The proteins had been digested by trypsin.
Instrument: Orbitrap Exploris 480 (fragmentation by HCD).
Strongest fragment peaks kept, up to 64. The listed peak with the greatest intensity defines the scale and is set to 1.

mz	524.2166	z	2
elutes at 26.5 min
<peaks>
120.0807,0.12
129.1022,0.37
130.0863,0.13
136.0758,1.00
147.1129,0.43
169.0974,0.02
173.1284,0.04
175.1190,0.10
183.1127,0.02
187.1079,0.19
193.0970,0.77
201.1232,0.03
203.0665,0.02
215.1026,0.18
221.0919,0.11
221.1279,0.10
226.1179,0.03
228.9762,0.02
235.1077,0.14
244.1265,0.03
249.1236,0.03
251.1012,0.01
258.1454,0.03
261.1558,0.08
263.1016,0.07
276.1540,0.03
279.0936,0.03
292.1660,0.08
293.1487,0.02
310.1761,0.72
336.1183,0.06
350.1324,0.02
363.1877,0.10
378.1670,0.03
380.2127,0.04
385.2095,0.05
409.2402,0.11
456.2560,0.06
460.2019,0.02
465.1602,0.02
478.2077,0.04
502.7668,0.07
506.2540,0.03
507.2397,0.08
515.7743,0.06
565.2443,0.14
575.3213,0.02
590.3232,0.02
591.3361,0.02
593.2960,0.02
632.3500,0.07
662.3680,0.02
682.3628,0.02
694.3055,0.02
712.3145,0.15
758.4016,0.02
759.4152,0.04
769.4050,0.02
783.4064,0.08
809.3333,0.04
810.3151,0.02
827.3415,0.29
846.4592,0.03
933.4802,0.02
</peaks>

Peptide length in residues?
Its length is 9 residues.

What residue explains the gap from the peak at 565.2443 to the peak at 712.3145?
The gap amounts to 147.0702; the matching residue is phenylalanine (F) at residue mass 147.0684.

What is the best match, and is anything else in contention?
{"GYDFSDSEK": 0.99}

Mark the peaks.
y1 (147.11) | y2 (276.15) | y3 (363.19) | y4 (478.21) | y5 (565.24) | y6 (712.31) | y7 (827.34) | b2 (221.09) | b3 (336.12) | y1-H2O (129.10) | y1-NH3 (130.09) | y2-H2O (258.15) | y4-H2O (460.20) | y6-H2O (694.31) | y7-H2O (809.33) | y7-NH3 (810.32) | a2 (193.10) | int. SD (203.07) | int. FS (235.11) | int. DF (263.10) | int. DFS (350.13) | int. DFSD (465.16) | immonium F (120.08) | immonium Y (136.08)

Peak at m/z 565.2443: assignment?
The signal at m/z 565.2443 is annotated y5: the last 5 residues (SDSEK), charge 1+.